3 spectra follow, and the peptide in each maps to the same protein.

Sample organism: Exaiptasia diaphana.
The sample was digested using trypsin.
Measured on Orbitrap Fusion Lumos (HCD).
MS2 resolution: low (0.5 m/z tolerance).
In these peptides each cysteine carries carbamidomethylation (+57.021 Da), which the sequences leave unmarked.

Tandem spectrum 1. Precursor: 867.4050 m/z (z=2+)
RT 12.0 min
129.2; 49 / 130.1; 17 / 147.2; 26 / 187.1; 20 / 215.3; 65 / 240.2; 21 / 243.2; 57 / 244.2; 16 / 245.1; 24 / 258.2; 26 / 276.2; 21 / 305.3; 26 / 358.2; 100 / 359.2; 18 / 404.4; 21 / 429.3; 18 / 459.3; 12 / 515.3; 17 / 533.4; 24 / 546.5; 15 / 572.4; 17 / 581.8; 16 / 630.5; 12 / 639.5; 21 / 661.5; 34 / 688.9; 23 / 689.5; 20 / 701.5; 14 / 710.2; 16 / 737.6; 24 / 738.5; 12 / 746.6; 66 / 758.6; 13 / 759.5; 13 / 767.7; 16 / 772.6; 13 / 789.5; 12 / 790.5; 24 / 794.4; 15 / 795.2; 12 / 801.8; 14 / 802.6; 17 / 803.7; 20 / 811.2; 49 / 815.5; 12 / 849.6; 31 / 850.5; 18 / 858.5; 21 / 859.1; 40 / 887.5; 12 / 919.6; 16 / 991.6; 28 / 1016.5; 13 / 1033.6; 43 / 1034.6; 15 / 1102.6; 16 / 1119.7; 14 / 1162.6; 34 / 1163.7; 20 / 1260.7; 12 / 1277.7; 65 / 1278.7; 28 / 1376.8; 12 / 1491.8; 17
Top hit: IEDVDENEEKEKEK
Probability: 0.99
Interpreted peaks:
y1-H2O	129.2
y1	147.2
a2	215.3
b2	243.2
y2	276.2
b3	358.2
b3 M+1	359.2
y3	404.4
a4	429.3
y4-H2O	515.3
y4	533.4
b5	572.4
y9 2+	581.8
y10 2+	639.5
y5	661.5
y11 2+	688.9
b6	701.5
y12 2+	746.6
y6	790.5
b13 2+	794.4
y13 2+	811.2
b7	815.5
prec-H2O 2+	858.5
y7	919.6
y8-NH3	1016.5
y8	1033.6
y8 M+1	1034.6
y9	1162.6
y9 M+1	1163.7
y10-NH3	1260.7
y10	1277.7
y10 M+1	1278.7
y11	1376.8
y12	1491.8

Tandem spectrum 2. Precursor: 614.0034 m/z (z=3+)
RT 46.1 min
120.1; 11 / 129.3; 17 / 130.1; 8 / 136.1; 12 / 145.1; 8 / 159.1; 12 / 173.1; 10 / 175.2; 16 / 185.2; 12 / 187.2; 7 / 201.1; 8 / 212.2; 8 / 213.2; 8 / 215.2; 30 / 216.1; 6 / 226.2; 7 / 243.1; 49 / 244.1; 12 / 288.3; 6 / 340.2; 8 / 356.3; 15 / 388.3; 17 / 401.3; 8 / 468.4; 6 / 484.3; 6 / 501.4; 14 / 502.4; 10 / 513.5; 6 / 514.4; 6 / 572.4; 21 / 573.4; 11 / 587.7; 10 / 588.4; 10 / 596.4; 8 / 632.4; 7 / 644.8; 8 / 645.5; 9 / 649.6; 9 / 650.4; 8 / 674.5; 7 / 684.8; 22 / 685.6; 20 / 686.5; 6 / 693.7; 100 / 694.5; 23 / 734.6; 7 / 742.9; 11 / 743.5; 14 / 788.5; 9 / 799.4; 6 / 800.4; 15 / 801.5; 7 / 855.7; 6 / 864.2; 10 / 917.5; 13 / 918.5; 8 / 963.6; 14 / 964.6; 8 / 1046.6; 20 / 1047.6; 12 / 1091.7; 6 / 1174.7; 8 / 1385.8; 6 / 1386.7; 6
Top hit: IEIVPNKEENCLIIR
Probability: 0.99
Interpreted peaks:
y1	175.2
y3 2+	201.1
a2	215.2
b2	243.1
y2	288.3
b3	356.3
y3	401.3
y4	514.4
y9 2+	587.7
y10 2+	644.8
y5	674.5
y11 2+	693.7
y12 2+	742.9
y6	788.5
y13 2+	799.4
y14 2+	864.2
y7	917.5
y7 M+1	918.5
y8	1046.6
y8 M+1	1047.6
y9	1174.7
y11	1385.8
y11 M+1	1386.7

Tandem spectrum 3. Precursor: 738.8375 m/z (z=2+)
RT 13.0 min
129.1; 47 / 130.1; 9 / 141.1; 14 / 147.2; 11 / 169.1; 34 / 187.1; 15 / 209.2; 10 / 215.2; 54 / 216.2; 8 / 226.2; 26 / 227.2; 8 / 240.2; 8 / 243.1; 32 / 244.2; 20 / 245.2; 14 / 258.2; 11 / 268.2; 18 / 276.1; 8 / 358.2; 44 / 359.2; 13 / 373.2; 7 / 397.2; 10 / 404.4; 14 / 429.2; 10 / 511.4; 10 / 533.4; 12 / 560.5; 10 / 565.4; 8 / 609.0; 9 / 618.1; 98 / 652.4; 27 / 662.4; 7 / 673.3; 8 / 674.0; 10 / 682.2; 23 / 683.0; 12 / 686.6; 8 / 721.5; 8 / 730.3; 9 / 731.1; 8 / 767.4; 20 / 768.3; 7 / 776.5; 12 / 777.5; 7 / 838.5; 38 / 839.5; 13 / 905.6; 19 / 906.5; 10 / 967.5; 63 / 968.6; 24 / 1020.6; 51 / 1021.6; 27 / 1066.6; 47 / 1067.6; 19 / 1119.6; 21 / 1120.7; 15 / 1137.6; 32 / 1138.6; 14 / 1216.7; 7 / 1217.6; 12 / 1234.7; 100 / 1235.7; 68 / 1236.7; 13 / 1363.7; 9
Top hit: IEDVDENEEKEK
Probability: 0.99
Interpreted peaks:
y1-H2O	129.1
y1	147.2
a2	215.2
b2-NH3	226.2
b2	243.1
y2-H2O	258.2
y2	276.1
b3	358.2
b3 M+1	359.2
y3	404.4
a4	429.2
y4	533.4
y9 2+	560.5
y10-H2O 2+	609.0
y10 2+	618.1
y5	662.4
y6	776.5
y6 M+1	777.5
y7	905.6
y7 M+1	906.5
y8	1020.6
y8 M+1	1021.6
y9	1119.6
y9 M+1	1120.7
y10-H2O	1216.7
y10-NH3	1217.6
y10	1234.7
y10 M+1	1235.7
y11	1363.7

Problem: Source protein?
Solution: Histidine kinase/HSP90-like ATPase domain-containing protein (A0A913WZW4).

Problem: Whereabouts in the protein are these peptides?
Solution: IEIVPNKEENCLIIR (77-91), IEDVDENEEKEK (254-265), IEDVDENEEKEKEK (254-267).

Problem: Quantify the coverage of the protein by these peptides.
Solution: Sequence coverage: 29/726 residues, 4%.